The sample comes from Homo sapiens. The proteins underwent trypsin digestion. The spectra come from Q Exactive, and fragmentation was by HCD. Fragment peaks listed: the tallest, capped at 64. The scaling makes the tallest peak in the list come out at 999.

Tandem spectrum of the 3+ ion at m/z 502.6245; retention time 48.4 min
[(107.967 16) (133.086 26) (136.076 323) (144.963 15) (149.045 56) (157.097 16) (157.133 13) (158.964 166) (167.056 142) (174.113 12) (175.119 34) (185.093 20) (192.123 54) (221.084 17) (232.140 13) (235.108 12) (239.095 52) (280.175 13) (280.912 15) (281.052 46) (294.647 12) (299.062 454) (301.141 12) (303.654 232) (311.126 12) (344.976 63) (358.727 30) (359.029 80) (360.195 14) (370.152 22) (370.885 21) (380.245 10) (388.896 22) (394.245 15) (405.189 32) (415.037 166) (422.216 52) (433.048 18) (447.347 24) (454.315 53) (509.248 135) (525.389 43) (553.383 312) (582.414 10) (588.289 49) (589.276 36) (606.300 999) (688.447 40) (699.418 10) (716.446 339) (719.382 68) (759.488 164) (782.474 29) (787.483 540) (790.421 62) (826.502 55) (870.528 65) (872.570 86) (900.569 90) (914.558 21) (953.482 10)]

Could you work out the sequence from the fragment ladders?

For the precursor at m/z 502.6245 in charge state 3+, the neutral mass is 1504.852 Da.

From the C-terminus, the y series, with water plus one proton (19.018) as its origin:
y1 175.119: +156.101 = R
y2 232.140: +57.021 = G
y3 422.216: +190.076 = W(+3.99)
y4 509.248: +87.032 = S
y5 606.300: +97.052 = P
y6 719.382: +113.082 = L/I
y7 790.421: +71.039 = A
y8 953.482: +163.061 = Y
Final y -> MH+: 552.38 = an open gap

The b ions, taken from the N-terminus, build up from a proton (1.007):
b? 454.315: +453.308 = an open gap
b? 553.383: +99.068 = V
b? 716.446: +163.063 = Y
b? 787.483: +71.037 = A
b? 900.569: +113.086 = L/I

From these steps alone: (453.308 Da)VYALPSW[+3.9949]GR. L is written for L/I.

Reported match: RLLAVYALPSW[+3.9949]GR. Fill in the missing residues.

453.308: RLLA, 453.306 by calculation
Total: 1504.851 Da calculated, 1504.852 Da from the precursor.

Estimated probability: 90%
Fragment ions: 136.076 imm(Y), 157.097 int PS-28, 175.119 y1, 185.093 int PS, 232.140 y2, 235.108 int YA, 294.647 y5-18^2, 303.654 y5^2, 358.727 b6^2, 360.195 y6^2, 394.245 b7^2, 405.189 y3-17, 422.216 y3, 454.315 b4, 509.248 y4, 525.389 a5, 553.383 b5, 588.289 y5-18, 589.276 y5-17, 606.300 y5, 688.447 a6, 699.418 b6-17, 716.446 b6, 719.382 y6, 759.488 a7, 787.483 b7, 790.421 y7, 872.570 a8, 900.569 b8, 953.482 y8